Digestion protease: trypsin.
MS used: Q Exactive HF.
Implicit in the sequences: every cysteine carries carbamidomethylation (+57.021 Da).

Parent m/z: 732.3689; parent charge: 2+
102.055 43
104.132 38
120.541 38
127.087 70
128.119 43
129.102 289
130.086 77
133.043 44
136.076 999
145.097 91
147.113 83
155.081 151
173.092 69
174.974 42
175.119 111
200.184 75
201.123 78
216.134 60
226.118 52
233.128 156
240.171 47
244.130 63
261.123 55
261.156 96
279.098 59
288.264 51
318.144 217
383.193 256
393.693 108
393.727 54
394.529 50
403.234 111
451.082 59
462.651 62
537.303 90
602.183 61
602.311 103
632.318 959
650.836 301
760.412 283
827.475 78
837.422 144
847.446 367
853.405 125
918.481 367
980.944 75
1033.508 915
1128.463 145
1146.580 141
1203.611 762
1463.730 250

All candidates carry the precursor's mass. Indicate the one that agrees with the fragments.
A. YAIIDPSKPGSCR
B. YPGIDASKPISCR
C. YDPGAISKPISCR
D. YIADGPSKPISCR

The peptide is YPGIDASKPISCR (B). Matched b and y fragment ions: 2 for A, 11 for B, 6 for C and 5 for D.

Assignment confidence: 0.99
Marked peaks: 127.087 (internal PG-CO), 133.043 (Imm-C(cam)), 136.076 (Imm-Y), 155.081 (internal PG), 175.119 (y1), 201.123 (internal IS), 216.134 (internal SK), 233.128 (a2), 261.123 (b2), 318.144 (b3), 383.193 (internal PGID), 602.311 (y11^2), 632.318 (y5), 650.836 (y12^2), 760.412 (y6), 847.446 (y7), 918.481 (y8), 1033.508 (y9), 1203.611 (y11), 1463.730 (prec)